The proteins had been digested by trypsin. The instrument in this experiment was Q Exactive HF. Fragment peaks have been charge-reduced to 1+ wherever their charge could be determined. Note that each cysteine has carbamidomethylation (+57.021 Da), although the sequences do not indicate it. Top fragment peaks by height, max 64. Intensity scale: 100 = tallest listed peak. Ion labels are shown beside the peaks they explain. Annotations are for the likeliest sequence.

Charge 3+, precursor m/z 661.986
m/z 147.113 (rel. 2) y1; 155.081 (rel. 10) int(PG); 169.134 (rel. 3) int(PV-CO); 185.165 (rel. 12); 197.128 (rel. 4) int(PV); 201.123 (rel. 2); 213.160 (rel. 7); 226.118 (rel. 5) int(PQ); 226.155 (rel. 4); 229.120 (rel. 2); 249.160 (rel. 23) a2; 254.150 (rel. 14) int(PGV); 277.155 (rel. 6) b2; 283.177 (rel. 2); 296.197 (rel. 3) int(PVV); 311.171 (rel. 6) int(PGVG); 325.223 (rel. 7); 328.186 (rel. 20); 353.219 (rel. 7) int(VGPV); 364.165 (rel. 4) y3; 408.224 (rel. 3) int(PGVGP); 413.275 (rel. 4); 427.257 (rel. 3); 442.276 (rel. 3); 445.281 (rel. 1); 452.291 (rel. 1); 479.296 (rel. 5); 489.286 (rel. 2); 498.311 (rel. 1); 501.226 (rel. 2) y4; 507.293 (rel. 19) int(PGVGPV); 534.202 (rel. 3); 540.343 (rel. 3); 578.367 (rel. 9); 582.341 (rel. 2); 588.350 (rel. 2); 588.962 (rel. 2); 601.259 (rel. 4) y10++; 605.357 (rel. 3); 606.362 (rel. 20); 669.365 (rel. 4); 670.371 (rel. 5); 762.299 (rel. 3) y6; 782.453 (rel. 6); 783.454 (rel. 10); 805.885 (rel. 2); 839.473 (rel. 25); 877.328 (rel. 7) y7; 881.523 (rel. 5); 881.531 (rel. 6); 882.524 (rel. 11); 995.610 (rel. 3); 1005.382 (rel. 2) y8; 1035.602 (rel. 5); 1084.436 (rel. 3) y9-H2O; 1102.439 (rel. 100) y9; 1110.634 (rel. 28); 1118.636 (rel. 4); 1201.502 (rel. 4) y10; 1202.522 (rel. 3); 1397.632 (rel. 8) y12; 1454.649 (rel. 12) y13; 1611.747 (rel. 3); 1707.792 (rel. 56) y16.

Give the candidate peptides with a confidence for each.
YLPGVGPVVPQDCTHCGK
How sure: 0.99

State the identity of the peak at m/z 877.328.
The identity of the m/z 877.328 peak is y7: the last 7 residues (DCTHCGK), charge 1+.

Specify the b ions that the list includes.
b2.

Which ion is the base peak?
m/z 1102.439 is labelled y9, which refers to the last 9 residues (PQDCTHCGK), charge 1+.

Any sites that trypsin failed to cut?
No missed sites.